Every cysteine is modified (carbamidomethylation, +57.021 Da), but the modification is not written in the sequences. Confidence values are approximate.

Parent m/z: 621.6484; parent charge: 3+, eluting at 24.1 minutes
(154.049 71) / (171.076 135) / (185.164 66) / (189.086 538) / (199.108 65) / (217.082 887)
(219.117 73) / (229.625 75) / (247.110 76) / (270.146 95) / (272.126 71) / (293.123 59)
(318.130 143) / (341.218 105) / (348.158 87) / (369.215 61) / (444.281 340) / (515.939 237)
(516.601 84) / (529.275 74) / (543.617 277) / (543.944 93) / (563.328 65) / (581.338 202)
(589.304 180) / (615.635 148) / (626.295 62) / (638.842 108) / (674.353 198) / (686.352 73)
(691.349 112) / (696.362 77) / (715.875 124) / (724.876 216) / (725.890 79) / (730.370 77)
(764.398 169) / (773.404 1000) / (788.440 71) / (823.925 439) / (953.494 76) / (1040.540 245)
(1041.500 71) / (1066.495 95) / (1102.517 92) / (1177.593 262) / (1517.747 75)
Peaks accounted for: 189.09 [a2] | 199.11 [int(TP)] | 217.08 [b2] | 270.15 [int(PTA)] | 318.13 [b3] | 369.22 [int(PTAV)] | 444.28 [y4] | 515.94 [y14(3+)] | 563.33 [y5-H2O] | 581.34 [y5] | 589.30 [y10(2+)] | 615.64 [precursor-H2O(3+)] | 638.84 [y11(2+)] | 674.35 [y12(2+)] | 696.36 [y6] | 715.88 [y13-H2O(2+)] | 724.88 [y13(2+)] | 764.40 [y14-H2O(2+)] | 773.40 [y14(2+)] | 823.93 [y15(2+)] | 953.49 [y8] | 1040.54 [y9] | 1177.59 [y10]
ID: SETPTAVHSEKDHPSIK (0.99)
Modified residues: none
Chemical formula: C79H127N23O29
Calculated monoisotopic mass: 1861.9170 Da
Precursor error: +3.4 ppm
Cleavages seen: 11 of 16
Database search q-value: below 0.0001
Species: Zalophus californianus

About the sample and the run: Sample from Zalophus californianus. Experimental condition: material: cerebrospinal fluid; setting: stranded animals in rehabilitation, collected post-mortem. The enzyme used for digestion was trypsin. Tandem mass spectra were obtained on Orbitrap Fusion Lumos.